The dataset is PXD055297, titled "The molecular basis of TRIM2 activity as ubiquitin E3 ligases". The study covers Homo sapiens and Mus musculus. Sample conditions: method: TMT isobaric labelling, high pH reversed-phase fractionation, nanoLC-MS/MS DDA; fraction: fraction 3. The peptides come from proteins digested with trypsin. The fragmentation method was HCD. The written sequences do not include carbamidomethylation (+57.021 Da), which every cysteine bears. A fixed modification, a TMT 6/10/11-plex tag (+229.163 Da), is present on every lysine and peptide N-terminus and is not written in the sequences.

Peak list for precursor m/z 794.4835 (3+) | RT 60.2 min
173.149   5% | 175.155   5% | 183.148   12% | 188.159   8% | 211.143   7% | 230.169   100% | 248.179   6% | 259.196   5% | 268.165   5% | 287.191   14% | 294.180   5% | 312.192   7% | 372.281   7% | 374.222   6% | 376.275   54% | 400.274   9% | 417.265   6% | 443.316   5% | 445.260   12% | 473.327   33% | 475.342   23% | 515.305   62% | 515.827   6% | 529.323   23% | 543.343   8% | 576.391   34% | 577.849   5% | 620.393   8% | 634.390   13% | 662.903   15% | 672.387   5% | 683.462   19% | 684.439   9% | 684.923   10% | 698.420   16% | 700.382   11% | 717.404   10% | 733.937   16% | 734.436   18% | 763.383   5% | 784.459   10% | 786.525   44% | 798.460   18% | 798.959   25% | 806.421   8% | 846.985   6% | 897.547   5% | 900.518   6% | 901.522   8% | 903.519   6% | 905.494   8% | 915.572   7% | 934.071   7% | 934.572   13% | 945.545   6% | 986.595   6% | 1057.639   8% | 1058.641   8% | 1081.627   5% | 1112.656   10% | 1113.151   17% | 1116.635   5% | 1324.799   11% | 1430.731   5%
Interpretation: GLN(deam)GQKPLGAAEPITVK
Reliability: 99%
Modified residues: deamidation on N3
Formula: C99[13C]12H188N23[15N]3O30
Calculated monoisotopic mass: 2380.4298 Da
Intensity explained: 72%
Cleavages seen: 15 of 16
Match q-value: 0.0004
Precursor neutral mass: 2380.429 Da
Residues the ladder does not order: G4-Q5
Assigned peaks:
y1: 376.28
y2: 475.34
y3: 576.39
y5: 786.53
y6: 915.57
y14(2+): 934.07
b1: 287.19
b2: 400.27
b3: 515.31
b5: 700.38
b6: 1057.64
b6(2+): 529.32
b7(2+): 577.85
b8(2+): 634.39
b9: 1324.80
b9(2+): 662.90
b10(2+): 698.42
b11(2+): 733.94
b12(2+): 798.46
b13(2+): 846.99
b14(2+): 903.52
b15-17(2+): 945.55
a1: 259.20
a2: 372.28
a5: 672.39
internal PL-28: 183.15
internal PL: 211.14
internal PLG: 268.17
internal PIT-18: 294.18
internal PIT: 312.19
internal GQK: 543.34
whole tag: 230.17
b11(2+) 13C: 734.44
b12(2+) 13C: 798.96
y14(2+) 13C: 934.57
b6 13C: 1058.64